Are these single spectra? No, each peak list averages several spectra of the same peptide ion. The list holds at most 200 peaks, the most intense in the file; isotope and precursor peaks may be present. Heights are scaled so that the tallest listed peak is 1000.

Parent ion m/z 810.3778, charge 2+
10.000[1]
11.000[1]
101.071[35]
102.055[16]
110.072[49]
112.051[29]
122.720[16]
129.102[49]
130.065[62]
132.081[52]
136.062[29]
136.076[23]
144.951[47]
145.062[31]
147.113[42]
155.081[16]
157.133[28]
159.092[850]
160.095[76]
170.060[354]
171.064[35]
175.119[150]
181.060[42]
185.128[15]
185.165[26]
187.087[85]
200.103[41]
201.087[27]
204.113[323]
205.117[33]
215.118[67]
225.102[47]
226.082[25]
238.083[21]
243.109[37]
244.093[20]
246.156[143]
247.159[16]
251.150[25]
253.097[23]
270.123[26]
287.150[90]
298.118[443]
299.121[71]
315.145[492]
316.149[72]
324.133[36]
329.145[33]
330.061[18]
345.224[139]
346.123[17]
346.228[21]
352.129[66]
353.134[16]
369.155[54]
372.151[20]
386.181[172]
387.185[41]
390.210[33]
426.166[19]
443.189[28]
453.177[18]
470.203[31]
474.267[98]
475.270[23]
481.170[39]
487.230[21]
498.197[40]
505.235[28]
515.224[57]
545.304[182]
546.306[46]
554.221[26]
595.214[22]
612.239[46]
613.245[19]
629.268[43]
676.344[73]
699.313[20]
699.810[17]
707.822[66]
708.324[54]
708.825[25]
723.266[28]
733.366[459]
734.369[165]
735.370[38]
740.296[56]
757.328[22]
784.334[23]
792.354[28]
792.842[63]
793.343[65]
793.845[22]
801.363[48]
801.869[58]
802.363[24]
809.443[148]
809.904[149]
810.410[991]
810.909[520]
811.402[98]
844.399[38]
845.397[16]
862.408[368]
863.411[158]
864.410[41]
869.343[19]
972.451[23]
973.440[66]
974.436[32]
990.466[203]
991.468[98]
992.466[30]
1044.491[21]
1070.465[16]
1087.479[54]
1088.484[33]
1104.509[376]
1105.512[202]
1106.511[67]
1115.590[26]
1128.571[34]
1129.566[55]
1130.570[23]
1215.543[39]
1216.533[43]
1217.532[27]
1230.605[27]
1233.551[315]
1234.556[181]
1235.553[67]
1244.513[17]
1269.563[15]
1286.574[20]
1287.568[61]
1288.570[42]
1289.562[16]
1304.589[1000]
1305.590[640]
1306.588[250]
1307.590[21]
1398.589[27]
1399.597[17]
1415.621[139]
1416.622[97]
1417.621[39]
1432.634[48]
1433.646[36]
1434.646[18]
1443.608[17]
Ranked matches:
- WKAEN[Deamidated]QEGMAEVAR - firm
Mods: deamidation on N5
Molecular formula: C68H106N20O24S
Calculated monoisotopic mass: 1618.7410 Da
Explained intensity: 28%
Organism: Escherichia coli
Stretches of unproven order: W1-N5
Fragment ions: W immonium (159.092) | y7 (733.366) | y8 (862.408) | y9 (990.466) | y5 (545.304) | y7 isotope (734.369) | y8 isotope (863.411) | y1 (175.119) | y2 (246.156) | y3 (345.224) | y9 isotope (991.468) | y4 (474.267) | W immonium isotope (160.095) | y6 (676.344) | y9-NH3 (973.440) | y12-H2O (1287.568) | prec-NH3++ (801.869) | y10-H2O (1087.479) | y5 isotope (546.306) | y11-H2O (1216.533) | b11-H2O++ (629.268) | y12-H2O isotope (1288.570) | y8 2nd isotope (864.410) | y7 2nd isotope (735.370) | y8-H2O (844.399) | Q immonium (101.071) | y10-H2O isotope (1088.484) | y9-NH3 isotope (974.436) | y9 2nd isotope (992.466) | y11-H2O isotope (1217.532) | prec-NH3++ isotope (802.363) | y9-H2O (972.451) | y4 isotope (475.270) | y3 isotope (346.228) | y12-H2O 2nd isotope (1289.562) | E immonium (102.055) | y8-H2O isotope (845.397) | y2 isotope (247.159)

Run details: Sample from Escherichia coli. Fragmentation was done with HCD.